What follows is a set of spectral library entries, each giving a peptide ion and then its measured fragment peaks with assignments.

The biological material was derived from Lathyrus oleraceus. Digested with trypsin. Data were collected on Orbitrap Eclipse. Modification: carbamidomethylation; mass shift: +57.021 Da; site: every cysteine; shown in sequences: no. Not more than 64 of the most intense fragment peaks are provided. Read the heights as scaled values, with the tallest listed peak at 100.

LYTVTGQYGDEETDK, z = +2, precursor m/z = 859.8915
m=129.102 h=3 (y1-H2O)
m=136.075 h=21 (imm(Y))
m=173.128 h=16 (int TV-CO)
m=181.522 h=3
m=201.123 h=7 (int TV)
m=247.108 h=4 (int YT-H2O)
m=249.160 h=48 (a2)
m=262.139 h=5 (y2)
m=265.118 h=7 (int YT)
m=277.155 h=32 (b2)
m=277.186 h=3
m=284.161 h=5 (int TVT-H2O)
m=287.135 h=4 (int TGQ)
m=302.171 h=6 (int TVT)
m=318.182 h=2
m=334.175 h=5
m=346.177 h=5
m=360.141 h=2 (int EET)
m=360.192 h=36 (b3-H2O)
m=363.189 h=9 (y3)
m=378.202 h=28 (b3)
m=431.266 h=9
m=447.227 h=2
m=459.261 h=11 (b4-H2O)
m=461.242 h=3
m=465.233 h=2 (int YTVT)
m=474.223 h=3 (y4-H2O)
m=492.231 h=7 (y4)
m=542.296 h=3
m=560.311 h=5 (b5-H2O)
m=578.324 h=3
m=603.263 h=3 (y5-H2O)
m=613.245 h=3 (y11-NH3^2)
m=621.273 h=14 (y5)
m=621.762 h=3 (y11^2)
m=703.806 h=2
m=712.811 h=9 (y13-H2O^2)
m=721.816 h=3 (y13^2)
m=736.298 h=8 (y6)
m=745.385 h=3 (b7-H2O)
m=775.310 h=2 (y7-H2O)
m=793.320 h=34 (y7)
m=794.351 h=4 (y14-H2O^2)
m=810.279 h=4
m=850.883 h=5 (precursor-H2O^2)
m=880.340 h=4
m=908.438 h=3
m=938.360 h=5
m=956.383 h=50 (y8)
m=981.411 h=2
m=1066.437 h=2 (y9-H2O)
m=1067.418 h=9 (y9-NH3)
m=1084.444 h=6 (y9)
m=1106.413 h=2
m=1123.448 h=3 (y10-H2O)
m=1124.426 h=3
m=1141.462 h=63 (y10)
m=1224.501 h=5 (y11-H2O)
m=1225.483 h=4 (y11-NH3)
m=1242.509 h=100 (y11)
m=1341.579 h=21 (y12)
m=1425.602 h=3 (y13-NH3)
m=1442.625 h=26 (y13)
m=1684.182 h=2
Posterior probability: 0.99

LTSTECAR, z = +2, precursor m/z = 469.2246
m=84.044 h=2 (imm(E-H2O))
m=84.081 h=6
m=86.096 h=30 (imm(L/I))
m=102.055 h=1 (imm(E))
m=110.071 h=2
m=116.070 h=1
m=125.107 h=6
m=129.102 h=12
m=130.086 h=3
m=136.076 h=1
m=142.123 h=19
m=143.082 h=2
m=147.113 h=3
m=152.107 h=10
m=158.092 h=1 (y1-NH3)
m=161.092 h=4 (int TS-CO)
m=169.134 h=5
m=171.077 h=2 (int TS-H2O)
m=175.119 h=9 (y1)
m=181.524 h=1
m=187.144 h=34 (a2)
m=189.087 h=3 (int TS)
m=197.129 h=7 (b2-H2O)
m=209.092 h=1
m=215.139 h=15 (b2)
m=226.118 h=2
m=226.155 h=3
m=244.166 h=8
m=246.157 h=2 (y2)
m=266.151 h=1
m=284.160 h=3 (b3-H2O)
m=300.118 h=1
m=309.637 h=2 (y5-H2O^2)
m=318.643 h=2 (y5^2)
m=344.148 h=4
m=353.153 h=5 (y6-H2O^2)
m=381.663 h=2
m=385.668 h=1
m=389.161 h=4 (y3-NH3)
m=394.672 h=10
m=406.187 h=12 (y3)
m=412.685 h=1 (y7^2)
m=442.229 h=1
m=442.702 h=2
m=451.222 h=2
m=460.226 h=3
m=460.739 h=1
m=517.220 h=1 (y4-H2O)
m=535.230 h=17 (y4)
m=579.288 h=2
m=618.264 h=1 (y5-H2O)
m=632.296 h=1
m=636.277 h=20 (y5)
m=687.289 h=5
m=694.314 h=6
m=705.299 h=4 (y6-H2O)
m=706.280 h=2 (y6-NH3)
m=723.309 h=100 (y6)
m=780.328 h=2
m=788.335 h=4
m=806.346 h=3 (y7-H2O)
m=816.335 h=1
m=824.356 h=32 (y7)
m=834.339 h=6
Posterior probability: 0.99